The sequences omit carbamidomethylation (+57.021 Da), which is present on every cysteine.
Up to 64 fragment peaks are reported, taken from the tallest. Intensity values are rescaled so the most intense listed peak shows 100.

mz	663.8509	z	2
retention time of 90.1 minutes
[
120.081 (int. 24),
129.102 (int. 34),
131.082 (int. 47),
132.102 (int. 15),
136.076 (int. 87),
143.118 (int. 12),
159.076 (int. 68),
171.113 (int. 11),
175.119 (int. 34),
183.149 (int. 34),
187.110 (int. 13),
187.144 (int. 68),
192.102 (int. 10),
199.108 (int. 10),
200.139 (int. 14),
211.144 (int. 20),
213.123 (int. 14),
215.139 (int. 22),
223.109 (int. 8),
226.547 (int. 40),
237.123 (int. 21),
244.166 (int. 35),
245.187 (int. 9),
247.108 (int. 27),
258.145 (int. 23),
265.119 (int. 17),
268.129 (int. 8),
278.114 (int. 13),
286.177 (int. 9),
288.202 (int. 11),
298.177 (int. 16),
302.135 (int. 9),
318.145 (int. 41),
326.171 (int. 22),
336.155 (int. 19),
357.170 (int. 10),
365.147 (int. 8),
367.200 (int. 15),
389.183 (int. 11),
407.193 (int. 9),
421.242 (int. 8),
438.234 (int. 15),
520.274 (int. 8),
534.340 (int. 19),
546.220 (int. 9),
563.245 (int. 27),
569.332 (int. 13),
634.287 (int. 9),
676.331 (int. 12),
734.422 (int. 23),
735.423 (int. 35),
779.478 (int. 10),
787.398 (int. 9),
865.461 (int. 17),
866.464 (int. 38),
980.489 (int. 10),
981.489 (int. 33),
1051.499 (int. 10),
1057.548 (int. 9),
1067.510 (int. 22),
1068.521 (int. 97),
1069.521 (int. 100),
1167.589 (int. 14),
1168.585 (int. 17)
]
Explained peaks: 132.102: y1 +L, 245.187: y2 +I, 265.119: b2 +YT, 336.155: b3 +A, 520.274: b5 +IA, 247.108: b2-H2O, 318.145: b3-H2O, 787.398: b8-H2O, 237.123: a2, 136.076: Y immonium
Shortlist:
#1 YTAIAPTSYNIL (80%)
Neutral mass: 1325.687 Da

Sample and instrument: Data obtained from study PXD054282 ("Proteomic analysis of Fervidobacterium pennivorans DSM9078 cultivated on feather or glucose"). The sample derives from Fervidobacterium pennivorans DSM 9078. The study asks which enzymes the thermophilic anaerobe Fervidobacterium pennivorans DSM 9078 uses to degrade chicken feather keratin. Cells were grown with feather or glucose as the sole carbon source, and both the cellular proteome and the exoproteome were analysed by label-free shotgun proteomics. Recorded for this sample: strain: DSM 9078; genome: CP003260. The sample was digested using trypsin. Mass spectrometer: Orbitrap Exploris 480.